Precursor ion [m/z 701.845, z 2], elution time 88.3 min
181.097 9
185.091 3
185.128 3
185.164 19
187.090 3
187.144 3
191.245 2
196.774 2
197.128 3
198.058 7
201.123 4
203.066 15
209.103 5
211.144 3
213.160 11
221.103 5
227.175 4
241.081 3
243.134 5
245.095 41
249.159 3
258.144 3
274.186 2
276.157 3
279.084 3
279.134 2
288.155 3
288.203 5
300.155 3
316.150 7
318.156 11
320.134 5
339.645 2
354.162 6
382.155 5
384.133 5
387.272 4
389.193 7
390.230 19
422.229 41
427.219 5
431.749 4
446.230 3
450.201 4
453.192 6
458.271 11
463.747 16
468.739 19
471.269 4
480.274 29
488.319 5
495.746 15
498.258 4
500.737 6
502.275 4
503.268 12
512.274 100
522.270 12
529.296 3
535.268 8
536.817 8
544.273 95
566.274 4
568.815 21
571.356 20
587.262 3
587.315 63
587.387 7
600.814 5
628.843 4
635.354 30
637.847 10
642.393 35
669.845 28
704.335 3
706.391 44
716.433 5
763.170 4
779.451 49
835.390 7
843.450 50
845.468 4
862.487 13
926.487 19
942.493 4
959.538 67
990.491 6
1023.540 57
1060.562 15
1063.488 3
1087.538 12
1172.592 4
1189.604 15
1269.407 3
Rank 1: SDIPM(ox)HALSM(ox)LR (confidence 99%)
Modified residues: oxidation on M5 and oxidation on M10
Molecular formula: C58H99N17O19S2
Explained intensity: 58%
Source protein: Aconitate hydratase B (acn, Q8KEY9)
Position in protein: 195-206
Neutral mass: 1401.675 Da
Stretches of unproven order: S1-D2, S9-M10, L11-R12
Peak labels:
- y_2, 288.203
- y_4, 522.270
- y_5, 635.354
- y_6, 706.391
- y_7, 843.450
- y_7++, 422.229
- y_8, 990.491
- y_8++, 495.746
- y_9, 1087.538
- y_9++, 544.273
- y_10++, 600.814
- b_2, 203.066
- b_3, 316.150
- y_4-CH4SO, 458.271
- y_5-CH4SO, 571.356
- y_6-CH4SO, 642.393
- y_7-CH4SO, 779.451
- y_7-CH4SO++, 390.230
- y_8-CH4SO, 926.487
- y_8-CH4SO++, 463.747
- y_9-CH4SO, 1023.540
- y_9-CH4SO++, 512.274
- y_9-H2O++, 535.268
- y_10-CH4SO++, 568.815
- b_7-CH4SO, 704.335
- a_3, 288.155
- parent-CH4SO++, 669.845
- int. PM(ox)H, 382.155
- int. PM(ox)HA, 453.192
- int. PM(ox)HAL, 566.274
Likely interfering peptide: VIETNEEVTIVR [z=2] - b_2 213.160, y_2 274.186, y_3 387.272, y_4 488.319, y_5 587.387, y_6 716.433, y_7 845.468, y_9 1060.562, y_10 1189.604

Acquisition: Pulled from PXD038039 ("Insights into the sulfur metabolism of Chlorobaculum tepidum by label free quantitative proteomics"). The sample derives from Chlorobaculum tepidum TLS. Sample details: material: whole cell lysate; time: 40 hours post incubation. Peptides were generated by digestion with trypsin. Fragmentation method: HCD.